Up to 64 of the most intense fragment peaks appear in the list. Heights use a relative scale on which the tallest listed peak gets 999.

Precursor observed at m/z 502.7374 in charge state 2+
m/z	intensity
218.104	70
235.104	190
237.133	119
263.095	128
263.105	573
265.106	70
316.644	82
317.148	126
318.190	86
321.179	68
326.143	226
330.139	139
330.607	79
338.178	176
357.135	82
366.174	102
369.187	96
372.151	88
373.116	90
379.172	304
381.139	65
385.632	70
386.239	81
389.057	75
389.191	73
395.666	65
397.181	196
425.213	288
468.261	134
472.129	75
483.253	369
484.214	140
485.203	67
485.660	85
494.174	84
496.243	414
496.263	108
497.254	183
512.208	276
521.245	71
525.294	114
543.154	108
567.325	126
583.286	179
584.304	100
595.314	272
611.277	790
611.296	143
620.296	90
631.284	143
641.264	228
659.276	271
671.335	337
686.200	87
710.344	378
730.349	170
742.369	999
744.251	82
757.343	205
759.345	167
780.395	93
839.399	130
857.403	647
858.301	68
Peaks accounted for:
y4 483.253
y5 584.304
y6 671.335
y7 742.369
b2 263.105
b6 659.276
b6++ 330.139
b8 857.403
b6-H2O 641.264
b8-H2O 839.399
a2 235.104
a6 631.284
internal STH 326.143
internal ASTH 397.181
internal STHV 425.213
Plausible peptides:
  FDASTHVVE (very strong)
Molecular formula: C44H65N11O16 | Error: -0.8 ppm | From protein: Serine protease, peptidase family S9A (CCNA_03802, A0A0H3CD87) | Protein's organism: Caulobacter vibrioides | Specificity: one end was not made by the enzyme

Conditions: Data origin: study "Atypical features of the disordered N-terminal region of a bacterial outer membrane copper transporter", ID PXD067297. This sample is of Caulobacter vibrioides NA1000 origin. Conditions of this sample: strain: NA1000; medium: PYE. Proteolytic enzyme: trypsin. The mass spectrometer was timsTOF Pro.